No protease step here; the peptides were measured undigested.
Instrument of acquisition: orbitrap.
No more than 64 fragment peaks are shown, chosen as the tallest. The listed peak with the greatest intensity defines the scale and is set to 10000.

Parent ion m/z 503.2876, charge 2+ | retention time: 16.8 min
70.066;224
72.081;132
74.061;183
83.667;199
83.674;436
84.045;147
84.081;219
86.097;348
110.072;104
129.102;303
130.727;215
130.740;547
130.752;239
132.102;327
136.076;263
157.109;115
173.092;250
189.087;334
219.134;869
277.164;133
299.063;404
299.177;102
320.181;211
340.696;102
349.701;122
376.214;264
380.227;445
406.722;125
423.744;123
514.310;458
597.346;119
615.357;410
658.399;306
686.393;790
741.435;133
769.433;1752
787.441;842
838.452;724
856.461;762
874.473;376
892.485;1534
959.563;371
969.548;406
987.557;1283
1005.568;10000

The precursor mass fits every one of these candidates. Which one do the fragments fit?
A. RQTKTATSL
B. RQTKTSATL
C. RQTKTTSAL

A, i.e. RQTKTATSL. b and y ion matches: 8 for A, 4 for B and 4 for C.

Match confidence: 0.99
Peak labels: 74.061 -> imm(T), 84.045 -> imm(Q-NH3), 84.081 -> imm(K-NH3), 86.097 -> imm(L/I), 132.102 -> y_1, 219.134 -> y_2, 299.177 -> b_5-H2O²⁺, 320.181 -> y_3, 514.310 -> b_4, 597.346 -> b_5-H2O, 615.357 -> b_5, 658.399 -> a_6, 686.393 -> b_6, 769.433 -> b_7-H2O, 787.441 -> b_7, 856.461 -> b_8-H2O, 874.473 -> b_8, 1005.568 -> p